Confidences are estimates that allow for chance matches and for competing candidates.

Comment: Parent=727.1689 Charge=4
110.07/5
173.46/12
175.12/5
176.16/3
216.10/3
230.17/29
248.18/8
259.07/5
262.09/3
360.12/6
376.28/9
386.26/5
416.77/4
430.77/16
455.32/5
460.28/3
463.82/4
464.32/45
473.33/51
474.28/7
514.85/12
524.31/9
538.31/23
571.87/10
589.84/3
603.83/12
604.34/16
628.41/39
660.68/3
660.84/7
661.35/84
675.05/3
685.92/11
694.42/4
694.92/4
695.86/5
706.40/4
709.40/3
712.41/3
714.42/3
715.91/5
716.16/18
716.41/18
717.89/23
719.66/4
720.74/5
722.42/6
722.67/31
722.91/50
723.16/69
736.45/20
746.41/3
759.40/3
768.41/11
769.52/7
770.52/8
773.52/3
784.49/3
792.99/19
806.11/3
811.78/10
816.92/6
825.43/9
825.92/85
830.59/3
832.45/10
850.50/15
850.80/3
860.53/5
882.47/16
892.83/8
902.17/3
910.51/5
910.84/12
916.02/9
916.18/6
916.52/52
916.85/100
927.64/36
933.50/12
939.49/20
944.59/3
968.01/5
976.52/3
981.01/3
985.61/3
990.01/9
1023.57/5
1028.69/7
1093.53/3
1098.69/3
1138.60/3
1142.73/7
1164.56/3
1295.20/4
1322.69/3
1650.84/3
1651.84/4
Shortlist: {"(+229.16)-GK(+229.16)SESQMDITDINTPK(+229.16)PK(+229.16)": "confident"}
Explained intensity: 65%
Bonds covered: 14 of 17
Species: Homo sapiens
Observed mass: 2904.646 Da
Residues whose order the peaks leave open: G1-E4
Ion assignments: y1 376.28 | y2 473.33 | y3 830.59 | y4 927.64 | y4++ 464.32 | y5 1028.69 | y5++ 514.85 | y6 1142.73 | y6++ 571.87 | y7++ 628.41 | y8++ 685.92 | y9++ 736.45 | y10++ 792.99 | y11++ 850.50 | y12++ 916.02 | y14++ 1023.57 | b4 860.53 | b4++ 430.77 | b5++ 474.28 | b6++ 538.31 | b7++ 603.83 | b8++ 661.35 | b9++ 717.89 | b10++ 768.41 | b11 1650.84 | b11++ 825.92 | b12++ 882.47 | b13++ 939.49 | b14++ 990.01 | b16+++ 811.78 | y2-H2O 455.32 | b10-H2O++ 759.40 | b11-H2O++ 816.92 | b14-H2O++ 981.01 | p-H2O++++ 722.67 | p-NH3++++ 722.91 | int SQ 216.10 | tag ion 230.17 | b7++ iso1 604.34 | p-NH3++++ iso1 723.16 | b11 iso1 1651.84

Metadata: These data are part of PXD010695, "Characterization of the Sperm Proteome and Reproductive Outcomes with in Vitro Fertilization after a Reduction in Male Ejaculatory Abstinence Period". Biological source: Homo sapiens. Sample details: material: sperm from semen; clinical group: normal. Proteins were cut into peptides with trypsin. Instrument and fragmentation method: Orbitrap Fusion, HCD.